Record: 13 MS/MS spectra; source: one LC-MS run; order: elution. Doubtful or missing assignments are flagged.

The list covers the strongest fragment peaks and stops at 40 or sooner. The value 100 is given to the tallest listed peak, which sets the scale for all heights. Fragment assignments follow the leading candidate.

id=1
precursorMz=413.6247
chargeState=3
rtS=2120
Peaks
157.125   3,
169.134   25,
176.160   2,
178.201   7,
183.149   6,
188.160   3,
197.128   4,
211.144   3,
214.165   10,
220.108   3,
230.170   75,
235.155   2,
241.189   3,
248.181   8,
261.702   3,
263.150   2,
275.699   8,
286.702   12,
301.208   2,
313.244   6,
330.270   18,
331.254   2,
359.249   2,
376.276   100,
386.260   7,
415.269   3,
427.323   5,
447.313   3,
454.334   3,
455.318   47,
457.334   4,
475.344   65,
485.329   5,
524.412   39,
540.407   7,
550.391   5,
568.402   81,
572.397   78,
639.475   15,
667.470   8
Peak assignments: 376.28: y_1 +K(tmt), 475.34: y_2 +V, 572.40: y_3 +P, 286.70: y_3²⁺, 455.32: b_2 +K(tmt)P, 568.40: b_3 +L, 667.47: b_4 +V, 359.25: y_1-NH3, 457.33: y_2-H2O, 550.39: b_3-H2O, 275.70: b_3-H2O²⁺, 330.27: a_1, 427.32: a_2, 540.41: a_3, 639.48: a_4, 169.13: internal VP-CO, 183.15: internal PL-CO, 197.13: internal VP, 211.14: internal PL, 230.17: intact tag
Best candidate: K(tmt)PLVPVK(tmt), probability 80%
Neutral mass: 1237.852 Da

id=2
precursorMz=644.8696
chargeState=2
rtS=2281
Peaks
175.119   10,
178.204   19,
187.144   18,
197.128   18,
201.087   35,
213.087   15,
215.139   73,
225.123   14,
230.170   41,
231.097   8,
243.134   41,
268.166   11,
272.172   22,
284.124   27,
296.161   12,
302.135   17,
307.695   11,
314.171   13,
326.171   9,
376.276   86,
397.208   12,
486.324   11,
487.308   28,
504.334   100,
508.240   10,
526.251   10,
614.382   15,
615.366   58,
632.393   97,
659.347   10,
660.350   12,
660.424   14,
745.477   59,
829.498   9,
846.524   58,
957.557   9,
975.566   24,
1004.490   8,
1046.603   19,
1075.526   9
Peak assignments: 376.28: y_1 +K(tmt), 504.33: y_2 +Q, 632.39: y_3 +Q, 745.48: y_4 +L, 846.52: y_5 +T, 975.57: y_6 +E, 1046.60: y_7 +A, 243.13: b_2 +EL, 314.17: b_3 +A, 486.32: y_2-H2O, 487.31: y_2-NH3, 614.38: y_3-H2O, 615.37: y_3-NH3, 829.50: y_5-NH3, 957.56: y_6-H2O, 225.12: b_2-H2O, 296.16: b_3-H2O, 526.25: b_5-H2O, 215.14: a_2, 201.09: internal AE, 213.09: internal ET-H2O, 231.10: internal ET, 284.12: internal AET-H2O, 302.14: internal AET, 230.17: intact tag
Best candidate: ELAETLQQK(tmt), probability 99%
Theoretical neutral mass: 1287.7237 Da; Intensity explained: 82%; Bond coverage: 7 of 8; Protein: Putative peptidyl-tRNA hydrolase PTRHD1 (Ptrhd1, D3Z4S3); Neutral mass: 1287.725 Da

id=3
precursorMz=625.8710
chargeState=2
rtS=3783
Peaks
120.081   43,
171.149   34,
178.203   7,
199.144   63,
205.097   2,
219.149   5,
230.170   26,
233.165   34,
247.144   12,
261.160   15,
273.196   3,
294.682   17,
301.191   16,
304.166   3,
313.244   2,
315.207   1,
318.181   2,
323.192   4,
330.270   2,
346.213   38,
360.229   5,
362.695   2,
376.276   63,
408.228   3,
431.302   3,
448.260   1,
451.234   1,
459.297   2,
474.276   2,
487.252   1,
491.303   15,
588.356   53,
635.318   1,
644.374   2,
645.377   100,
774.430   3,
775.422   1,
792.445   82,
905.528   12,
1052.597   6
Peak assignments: 376.28: y_1 +K(tmt), 491.30: y_2 +D, 588.36: y_3 +P, 645.38: y_4 +G, 323.19: y_4²⁺, 792.45: y_5 +F, 905.53: y_6 +I, 1052.60: y_7 +F, 199.14: b_2 +VV, 346.21: b_3 +F, 459.30: b_4 +I, 474.28: y_2-NH3, 774.43: y_5-H2O, 775.42: y_5-NH3, 171.15: a_2, 431.30: a_4, 205.10: internal FG, 219.15: internal VF-CO, 233.17: internal FI-CO, 247.14: internal VF, 261.16: internal FI, 318.18: internal IFG, 360.23: internal VFI, 408.23: internal FIF, 120.08: imm F, 230.17: intact tag
Best candidate: VVFIFGPDK(tmt), probability 99%
Theoretical neutral mass: 1249.7273 Da; Intensity explained: 91%; Bond coverage: 7 of 8; Protein: Peroxiredoxin-6 (Prdx6, O08709); Neutral mass: 1249.727 Da

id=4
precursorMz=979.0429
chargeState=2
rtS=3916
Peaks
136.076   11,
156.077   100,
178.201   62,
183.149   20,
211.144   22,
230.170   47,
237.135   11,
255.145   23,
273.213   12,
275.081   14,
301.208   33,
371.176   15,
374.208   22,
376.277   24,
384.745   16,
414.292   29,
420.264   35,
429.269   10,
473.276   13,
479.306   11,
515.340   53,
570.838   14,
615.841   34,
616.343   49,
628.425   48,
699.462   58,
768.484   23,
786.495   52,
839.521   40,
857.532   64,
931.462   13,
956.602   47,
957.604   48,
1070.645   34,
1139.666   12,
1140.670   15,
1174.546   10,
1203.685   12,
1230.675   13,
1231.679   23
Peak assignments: 156.08: y_1 +H, 255.15: y_2 +V, 301.21: b_1 +(tmt)-A, 414.29: b_2 +I, 515.34: b_3 +T, 628.43: b_4 +I, 699.46: b_5 +A, 786.50: b_6 +S, 857.53: b_7 +A, 956.60: b_8 +V, 1070.65: b_9 +N, 1230.68: b_10 +C(cam), 237.14: y_2-H2O, 768.48: b_6-H2O, 839.52: b_7-H2O, 273.21: a_1, 183.15: internal PL-CO, 211.14: internal PL, 275.08: internal NC(cam), 371.18: internal C(cam)PL, 374.21: internal PLY, 473.28: internal PLYV, 136.08: imm Y, 230.17: intact tag, 957.60: b_8 M+1
Best candidate: (tmt)-AITIASAVNC(cam)PLYVVH, probability 99%
Theoretical neutral mass: 1956.0706 Da; Intensity explained: 71%; Bond coverage: 12 of 15; Protein: Dihydropyrimidinase (Dpys, Q9EQF5); Neutral mass: 1956.071 Da

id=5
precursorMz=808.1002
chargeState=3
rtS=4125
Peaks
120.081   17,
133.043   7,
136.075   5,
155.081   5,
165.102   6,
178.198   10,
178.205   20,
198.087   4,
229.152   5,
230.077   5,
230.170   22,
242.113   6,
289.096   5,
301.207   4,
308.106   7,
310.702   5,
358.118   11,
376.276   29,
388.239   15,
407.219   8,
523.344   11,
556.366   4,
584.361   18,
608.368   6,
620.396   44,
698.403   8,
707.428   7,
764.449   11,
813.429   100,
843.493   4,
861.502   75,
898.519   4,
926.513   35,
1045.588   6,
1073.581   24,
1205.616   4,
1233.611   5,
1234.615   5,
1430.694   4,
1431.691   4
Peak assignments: 376.28: y_1 +K(tmt), 523.34: y_2 +F, 620.40: y_3 +P, 310.70: y_3²⁺, 707.43: y_4 +S, 764.45: y_5 +G, 861.50: y_6 +P, 301.21: b_1 +(tmt)-A, 388.24: b_2 +S, 584.36: b_4 +PV, 698.40: b_5 +N, 813.43: b_6 +D, 926.51: b_7 +I, 1073.58: b_8 +F, 1233.61: b_9 +C(cam), 843.49: y_6-H2O, 1430.69: b_11-H2O, 556.37: a_4, 898.52: a_7, 1045.59: a_8, 1205.62: a_9, 155.08: internal PG, 230.08: internal ND, 242.11: internal PGS, 289.10: internal C(cam)Q, 308.11: internal FC(cam), 120.08: imm F, 133.04: imm C(cam), 230.17: intact tag, 1234.62: b_9 M+1, 1431.69: b_11-H2O M+1
Best candidate: (tmt)-ASPVNDIFC(cam)QSLPGSPFK(tmt), probability 99%
Theoretical neutral mass: 2421.2768 Da; Intensity explained: 87%; Bond coverage: 14 of 17; Protein: Endoplasmic reticulum lectin 1 (Erlec1, Q8VEH8); Neutral mass: 2421.279 Da

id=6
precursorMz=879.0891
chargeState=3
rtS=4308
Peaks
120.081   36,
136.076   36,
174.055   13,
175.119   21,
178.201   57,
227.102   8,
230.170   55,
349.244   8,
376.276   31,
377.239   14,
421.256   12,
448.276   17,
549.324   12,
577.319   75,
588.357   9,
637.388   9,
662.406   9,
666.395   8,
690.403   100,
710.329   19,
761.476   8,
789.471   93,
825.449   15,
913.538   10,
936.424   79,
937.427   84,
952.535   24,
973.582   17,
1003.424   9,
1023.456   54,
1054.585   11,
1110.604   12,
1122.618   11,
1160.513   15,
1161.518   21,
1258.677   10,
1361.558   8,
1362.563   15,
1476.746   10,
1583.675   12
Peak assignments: 175.12: y_1 +R, 421.26: y_3 +FV, 710.33: y_5 +C(cam)E, 936.42: y_7 +PE, 1023.46: y_8 +S, 1160.51: y_9 +H, 377.24: b_1 +(tmt)-F, 448.28: b_2 +A, 577.32: b_3 +E, 690.40: b_4 +L, 789.47: b_5 +V, 952.54: b_6 +Y, 1110.60: b_8 +TG, 1361.56: y_10-NH3, 349.24: a_1, 549.32: a_3, 662.41: a_4, 761.48: a_5, 227.10: internal PE, 120.08: imm F, 136.08: imm Y, 230.17: intact tag, 937.43: y_7 M+1
Best candidate: (tmt)-FAELVYTGFW(diox)HSPEC(cam)EFVR, probability 90%
Theoretical neutral mass: 2634.2416 Da; Intensity explained: 75%; Bond coverage: 13 of 18; Protein: Argininosuccinate synthase (Ass1, P16460); Neutral mass: 2634.245 Da

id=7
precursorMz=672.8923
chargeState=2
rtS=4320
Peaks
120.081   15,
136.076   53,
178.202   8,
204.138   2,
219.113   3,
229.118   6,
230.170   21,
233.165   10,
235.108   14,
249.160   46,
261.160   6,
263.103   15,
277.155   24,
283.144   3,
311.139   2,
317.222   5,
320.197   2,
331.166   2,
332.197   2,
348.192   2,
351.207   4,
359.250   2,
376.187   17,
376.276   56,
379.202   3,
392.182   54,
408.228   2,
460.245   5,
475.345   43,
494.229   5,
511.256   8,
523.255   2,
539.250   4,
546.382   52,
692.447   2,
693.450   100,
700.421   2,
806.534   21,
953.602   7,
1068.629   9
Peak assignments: 376.28: y_1 +K(tmt), 475.35: y_2 +V, 546.38: y_3 +A, 693.45: y_4 +F, 806.53: y_5 +I, 953.60: y_6 +F, 1068.63: y_7 +D, 277.16: b_2 +YL, 392.18: b_3 +D, 539.25: b_4 +F, 359.25: y_1-NH3, 249.16: a_2, 511.26: a_4, 219.11: internal FA, 229.12: internal LD, 233.17: internal FI-CO, 235.11: internal DF-CO, 261.16: internal FI, 263.10: internal DF, 332.20: internal IFA, 376.19: internal LDF, 408.23: internal FIF, 523.26: internal DFIF, 120.08: imm F, 136.08: imm Y, 230.17: intact tag
Best candidate: YLDFIFAVK(tmt), probability 99%
Theoretical neutral mass: 1343.7692 Da; Intensity explained: 93%; Bond coverage: 7 of 8; Protein: Lysosome-associated membrane glycoprotein 2 (Lamp2, P17047); Neutral mass: 1343.770 Da

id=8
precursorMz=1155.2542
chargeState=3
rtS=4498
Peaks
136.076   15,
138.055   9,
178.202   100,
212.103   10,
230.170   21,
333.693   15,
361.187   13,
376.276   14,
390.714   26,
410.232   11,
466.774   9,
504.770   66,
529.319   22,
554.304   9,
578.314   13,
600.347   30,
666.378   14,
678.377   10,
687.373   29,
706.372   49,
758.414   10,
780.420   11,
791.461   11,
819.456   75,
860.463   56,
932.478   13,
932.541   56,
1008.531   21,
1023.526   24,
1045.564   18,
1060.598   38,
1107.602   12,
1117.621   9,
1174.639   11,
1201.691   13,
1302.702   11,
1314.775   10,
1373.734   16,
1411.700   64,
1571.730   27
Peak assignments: 600.35: y_5, 860.46: y_7 +PY, 1023.53: y_8 +Y, 1411.70: y_12, 1571.73: y_13 +C(cam), 578.31: b_4, 706.37: b_5 +Q, 819.46: b_6 +L, 932.54: b_7 +L, 1060.60: b_8 +Q, 1117.62: b_9 +G, 1174.64: b_10 +G, 1302.70: b_11 +Q, 1373.73: b_12 +A, 678.38: a_5, 791.46: a_6, 136.08: imm Y, 230.17: intact tag
Best candidate: (tmt)-GGSFQLLQGGQALEYLC(cam)PSGFYPYPVQTR picked at isotope +1, probability 99%
Theoretical neutral mass: 3461.7281 Da; Intensity explained: 54%; Bond coverage: 14 of 28; Neutral mass: 3462.741 Da (M+1 peak)

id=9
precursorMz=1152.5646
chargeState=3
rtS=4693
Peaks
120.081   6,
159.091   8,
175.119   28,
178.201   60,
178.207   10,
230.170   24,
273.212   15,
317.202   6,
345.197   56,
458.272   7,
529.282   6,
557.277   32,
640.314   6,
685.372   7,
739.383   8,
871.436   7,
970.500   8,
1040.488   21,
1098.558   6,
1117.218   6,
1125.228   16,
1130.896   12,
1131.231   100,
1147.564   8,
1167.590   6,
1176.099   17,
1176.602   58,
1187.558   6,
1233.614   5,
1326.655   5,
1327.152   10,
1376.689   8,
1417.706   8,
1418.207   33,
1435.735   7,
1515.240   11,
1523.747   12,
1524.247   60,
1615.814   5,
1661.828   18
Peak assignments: 175.12: y_1 +R, 871.44: y_7, 970.50: y_8 +V, 1098.56: y_9 +Q, 1435.74: y_12 +SLH, 1661.83: y_14 +PE, 1176.10: y_19²⁺, 1233.61: y_20²⁺ +D, 1326.66: y_21²⁺ +W, 345.20: b_1 +(tmt)-D, 557.28: b_3 +PD, 1167.59: y_19-NH3²⁺, 640.31: b_4-CH4SO, 739.38: b_5-CH4SO, 1040.49: b_7-CH4SO, 1187.56: b_8-CH4SO, 317.20: a_1, 529.28: a_3, 1130.90: prec-CH4SO³⁺, 120.08: imm F, 159.09: imm W, 230.17: intact tag, 1131.23: prec-CH4SO³⁺ M+1, 1176.60: y_19²⁺ M+1, 1327.15: y_21²⁺ M+1
Best candidate: (tmt)-DPDM(ox)VWDFWSLRPESLHQVSFLFSDR picked at isotope +1, probability 90%
Theoretical neutral mass: 3453.6655 Da; Intensity explained: 64%; Bond coverage: 11 of 25; Neutral mass: 3454.672 Da (M+1 peak)

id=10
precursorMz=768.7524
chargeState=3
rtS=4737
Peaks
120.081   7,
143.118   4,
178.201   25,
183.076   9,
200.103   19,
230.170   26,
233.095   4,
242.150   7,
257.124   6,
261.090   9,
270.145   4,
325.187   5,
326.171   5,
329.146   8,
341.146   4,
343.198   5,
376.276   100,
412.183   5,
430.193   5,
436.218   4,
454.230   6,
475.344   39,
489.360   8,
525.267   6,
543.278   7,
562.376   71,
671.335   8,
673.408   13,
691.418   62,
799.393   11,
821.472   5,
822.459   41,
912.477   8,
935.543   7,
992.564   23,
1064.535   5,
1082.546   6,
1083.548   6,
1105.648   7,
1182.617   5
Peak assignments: 376.28: y_1 +K(tmt), 475.34: y_2 +V, 562.38: y_3 +S, 691.42: y_4 +E, 822.46: y_5 +M, 935.54: y_6 +L, 992.56: y_7 +G, 1105.65: y_8 +L, 200.10: b_2 +AQ, 329.15: b_3 +E, 430.19: b_4 +T, 543.28: b_5 +L, 671.34: b_6 +Q, 799.39: b_7 +Q, 912.48: b_8 +L, 673.41: y_4-H2O, 183.08: b_2-NH3, 412.18: b_4-H2O, 525.27: b_5-H2O, 1082.55: b_10-H2O, 233.10: internal ME-CO, 242.15: internal LQ, 257.12: internal QQ, 261.09: internal ME, 325.19: internal TLQ-H2O, 343.20: internal TLQ, 230.17: intact tag, 1083.55: b_10-H2O M+1
Best candidate: AQETLQQLTSVLGLMESVK(tmt), probability 90%
Theoretical neutral mass: 2303.2609 Da; Intensity explained: 86%; Bond coverage: 15 of 18; Protein: Perilipin-3 (Plin3, Q9DBG5); Neutral mass: 2303.235 Da

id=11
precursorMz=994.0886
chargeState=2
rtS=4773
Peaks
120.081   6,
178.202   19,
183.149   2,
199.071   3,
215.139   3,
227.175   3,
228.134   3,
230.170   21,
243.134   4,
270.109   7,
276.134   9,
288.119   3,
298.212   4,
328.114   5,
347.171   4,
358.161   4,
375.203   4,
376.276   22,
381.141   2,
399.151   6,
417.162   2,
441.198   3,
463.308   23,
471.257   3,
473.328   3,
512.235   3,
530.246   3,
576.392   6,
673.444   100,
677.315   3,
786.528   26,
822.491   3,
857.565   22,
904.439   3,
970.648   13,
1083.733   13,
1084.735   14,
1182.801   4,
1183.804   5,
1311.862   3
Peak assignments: 376.28: y_1 +K(tmt), 463.31: y_2 +S, 576.39: y_3 +L, 673.44: y_4 +P, 786.53: y_5 +L, 857.57: y_6 +A, 970.65: y_7 +L, 1083.73: y_8 +L, 1182.80: y_9 +V, 243.13: b_2 +LE, 358.16: b_3 +D, 530.25: b_5 +TA, 677.32: b_6 +F, 904.44: b_8 +QV, 441.20: b_4-H2O, 512.24: b_5-H2O, 215.14: a_2, 227.18: internal LL, 228.13: internal QV, 270.11: internal DTA-H2O, 276.13: internal FQ, 288.12: internal DTA, 298.21: internal LLA, 347.17: internal AFQ, 375.20: internal FQV, 417.16: internal EDTA, 120.08: imm F, 230.17: intact tag, 1084.74: y_8 M+1, 1183.80: y_9 M+1
Best candidate: LEDTAFQVLLALPLSK(tmt), probability 99%
Theoretical neutral mass: 1986.1604 Da; Intensity explained: 87%; Bond coverage: 13 of 15; Protein: Leucine-rich PPR motif-containing protein, mitochondrial (Lrpprc, Q6PB66); Neutral mass: 1986.163 Da

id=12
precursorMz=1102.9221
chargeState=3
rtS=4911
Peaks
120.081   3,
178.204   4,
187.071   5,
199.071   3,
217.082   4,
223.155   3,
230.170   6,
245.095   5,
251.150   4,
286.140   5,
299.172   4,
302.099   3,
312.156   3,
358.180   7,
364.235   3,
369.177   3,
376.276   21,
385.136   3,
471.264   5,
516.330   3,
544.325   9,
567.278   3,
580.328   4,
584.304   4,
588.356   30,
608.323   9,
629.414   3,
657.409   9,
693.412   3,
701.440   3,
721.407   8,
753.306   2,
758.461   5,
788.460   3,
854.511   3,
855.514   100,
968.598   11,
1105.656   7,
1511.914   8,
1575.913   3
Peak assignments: 376.28: y_1 +K(tmt), 588.36: y_3 +PD, 701.44: y_4 +L, 758.46: y_5 +G, 855.51: y_6 +P, 968.60: y_7 +I, 1105.66: y_8 +H, 1575.91: y_12, 788.46: y_12²⁺, 217.08: b_2 +ES, 544.33: y_8-H2O²⁺, 657.41: y_10-H2O²⁺, 1511.91: y_12-CH4SO, 199.07: b_2-H2O, 312.16: b_3-H2O, 369.18: b_4-H2O, 187.07: internal GE, 223.16: internal LH-CO, 245.10: internal PM(ox), 251.15: internal LH, 286.14: internal VGE, 299.17: internal LNA, 302.10: internal GED, 358.18: internal IPM(ox), 364.24: internal LLH, 471.26: internal IPM(ox)L, 608.32: internal PM(ox)LLH, 721.41: internal PM(ox)LLHI, 120.08: imm F, 230.17: intact tag
Best candidate: ESLGEDTGFVGEVLNAIPM(ox)LLHIPGLPDK(tmt), probability 90%
Theoretical neutral mass: 3305.7420 Da; Intensity explained: 90%; Bond coverage: 9 of 28; Protein: Cytochrome P450 2D26 (Cyp2d26, Q8CIM7); Neutral mass: 3305.744 Da

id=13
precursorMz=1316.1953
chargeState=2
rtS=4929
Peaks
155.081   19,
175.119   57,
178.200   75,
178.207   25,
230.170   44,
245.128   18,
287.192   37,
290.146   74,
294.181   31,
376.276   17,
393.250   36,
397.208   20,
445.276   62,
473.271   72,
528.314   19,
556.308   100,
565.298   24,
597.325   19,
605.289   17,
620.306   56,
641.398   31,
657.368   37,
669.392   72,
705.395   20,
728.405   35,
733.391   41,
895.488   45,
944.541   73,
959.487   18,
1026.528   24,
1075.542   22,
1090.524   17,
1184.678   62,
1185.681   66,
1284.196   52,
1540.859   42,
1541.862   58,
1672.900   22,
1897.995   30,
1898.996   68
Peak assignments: 175.12: y_1 +R, 290.15: y_2 +D, 605.29: y_5 +SLD, 944.54: y_8 +ILL, 1540.86: y_14, 1898.00: y_17 +PEM, 287.19: b_1 +(tmt)-G, 473.27: b_2 +W, 620.31: b_3 +M(ox), 733.39: b_4 +L, 959.49: b_6 +PE, 1090.52: b_7 +M, 556.31: b_3-CH4SO, 669.39: b_4-CH4SO, 895.49: b_6-CH4SO, 1026.53: b_7-CH4SO, 445.28: a_2, 705.40: a_4, 597.33: internal PGLITD, 230.17: intact tag, 1541.86: y_14 M+1, 1899.00: y_17 M+1
Best candidate: (tmt)-GWM(ox)LPEMPGLITDILLSLDDR picked at isotope +1, probability 99%
Theoretical neutral mass: 2629.3698 Da; Intensity explained: 63%; Bond coverage: 10 of 20; Neutral mass: 2630.376 Da (M+1 peak)

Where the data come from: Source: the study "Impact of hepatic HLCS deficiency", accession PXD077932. The sample material stems from Mus musculus. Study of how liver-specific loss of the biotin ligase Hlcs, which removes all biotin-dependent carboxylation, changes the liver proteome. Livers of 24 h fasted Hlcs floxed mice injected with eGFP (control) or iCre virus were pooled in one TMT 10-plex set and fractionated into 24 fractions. Experimental condition: run type: fraction series; material: liver; genotype: Hlcs floxed; time: 24 h fasted; tmt mix: eGFP-injected control and iCre-injected Hlcs liver knockout; fraction: 11. Cleaved with trypsin. The mass spectrometer used was Orbitrap Fusion Lumos, with HCD as the fragmentation method.